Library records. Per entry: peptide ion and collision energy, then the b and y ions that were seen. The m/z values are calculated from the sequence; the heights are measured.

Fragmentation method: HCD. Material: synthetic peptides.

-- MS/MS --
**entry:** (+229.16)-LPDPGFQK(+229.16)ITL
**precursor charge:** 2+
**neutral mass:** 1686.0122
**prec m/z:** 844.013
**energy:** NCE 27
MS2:
343.254 / 67 "b(1)"; 440.307 / 1 "b(2)"; 555.334 / 100 "b(3)"; 566.850 / 6 "y(8)²⁺"; 671.400 / 6 "b(8)²⁺"; 672.890 / 14 "y(10)²⁺"; 703.492 / 2 "y(4)"; 727.942 / 15 "b(9)²⁺"
778.466 / 10 "b(10)²⁺"; 831.550 / 2 "y(5)"; 856.477 / 1 "b(6)"; 1132.693 / 50 "y(8)"; 1344.772 / 24 "y(10)"

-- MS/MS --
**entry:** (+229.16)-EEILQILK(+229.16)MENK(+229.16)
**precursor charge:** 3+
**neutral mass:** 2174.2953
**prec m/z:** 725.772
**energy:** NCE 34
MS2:
359.213 / 36 "b(1)"; 376.276 / 54 "y(1)"; 488.255 / 51 "b(2)"; 490.319 / 46 "y(2)"; 554.333 / 43 "y(5)²⁺"; 601.339 / 44 "b(3)"; 610.875 / 44 "y(6)²⁺"; 619.361 / 33 "y(3)"
667.418 / 33 "y(7)²⁺"; 713.458 / 100 "b(8)²⁺"; 714.424 / 41 "b(4)"; 731.447 / 41 "y(8)²⁺"; 750.402 / 51 "y(4)"; 778.978 / 30 "b(9)²⁺"; 787.989 / 33 "y(9)²⁺"; 842.482 / 28 "b(5)"
843.499 / 44 "b(10)²⁺"; 844.531 / 39 "y(10)²⁺"; 909.052 / 21 "y(11)²⁺"; 1068.650 / 8 "b(7)"; 1107.660 / 10 "y(5)"

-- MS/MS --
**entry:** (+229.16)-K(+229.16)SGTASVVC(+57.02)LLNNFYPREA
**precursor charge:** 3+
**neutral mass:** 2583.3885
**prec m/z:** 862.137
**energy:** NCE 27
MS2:
472.251 / 99 "y(4)"; 495.803 / 22 "b(6)²⁺"; 545.337 / 57 "b(7)²⁺"; 594.871 / 75 "b(8)²⁺"; 635.315 / 30 "y(5)"; 674.887 / 79 "b(9)²⁺"; 731.429 / 100 "b(10)²⁺"; 782.383 / 16 "y(6)"
787.971 / 67 "b(11)²⁺"; 844.992 / 30 "b(12)²⁺"; 896.426 / 23 "y(7)"; 902.014 / 34 "b(13)²⁺"; 975.548 / 34 "b(14)²⁺"; 1010.469 / 41 "y(8)"; 1057.079 / 55 "b(15)²⁺"; 1123.553 / 35 "y(9)"
1396.668 / 26 "y(11)"

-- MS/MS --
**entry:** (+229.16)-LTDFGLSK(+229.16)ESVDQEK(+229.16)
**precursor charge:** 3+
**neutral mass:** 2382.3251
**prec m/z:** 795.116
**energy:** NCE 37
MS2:
343.254 / 45 "b(1)"; 376.276 / 70 "y(1)"; 444.302 / 16 "b(2)"; 505.318 / 19 "y(2)"; 559.329 / 100 "b(3)"; 633.377 / 75 "y(3)"; 660.900 / 14 "b(8)²⁺"; 706.397 / 14 "b(4)"
710.906 / 10 "y(8)²⁺"; 725.421 / 24 "b(9)²⁺"; 748.404 / 33 "y(4)"; 754.422 / 19 "y(9)²⁺"; 763.419 / 22 "b(5)"; 768.937 / 22 "b(10)²⁺"; 810.964 / 6 "y(10)²⁺"; 818.472 / 11 "b(11)²⁺"
839.475 / 20 "y(11)²⁺"; 847.472 / 12 "y(5)"; 875.985 / 67 "b(12)²⁺"; 876.503 / 71 "b(6)"; 913.009 / 52 "y(12)²⁺"; 934.504 / 30 "y(6)"; 940.014 / 9 "b(13)²⁺"; 963.535 / 9 "b(7)"
970.522 / 10 "y(13)²⁺"; 1004.536 / 15 "b(14)²⁺"; 1021.046 / 32 "y(14)²⁺"; 1063.547 / 16 "y(7)"; 1507.837 / 4 "y(9)"; 1750.963 / 3 "b(12)"

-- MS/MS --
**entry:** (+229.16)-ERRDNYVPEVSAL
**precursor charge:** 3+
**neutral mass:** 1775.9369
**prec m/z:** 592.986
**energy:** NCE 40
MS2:
132.102 / 44 "y(1)"; 203.139 / 23 "y(2)"; 290.171 / 2 "y(3)"; 336.211 / 3 "b(3)²⁺"; 359.213 / 8 "b(1)"; 393.725 / 12 "b(4)²⁺"; 450.746 / 13 "b(5)²⁺"; 515.314 / 6 "b(2)"
518.282 / 34 "y(5)"; 532.278 / 31 "b(6)²⁺"; 581.812 / 46 "b(7)²⁺"; 630.338 / 15 "b(8)²⁺"; 671.415 / 3 "b(3)"; 694.860 / 100 "b(9)²⁺"; 744.394 / 11 "b(10)²⁺"; 786.442 / 3 "b(4)"
787.910 / 7 "b(11)²⁺"; 1063.548 / 2 "b(6)"; 1162.617 / 2 "b(7)"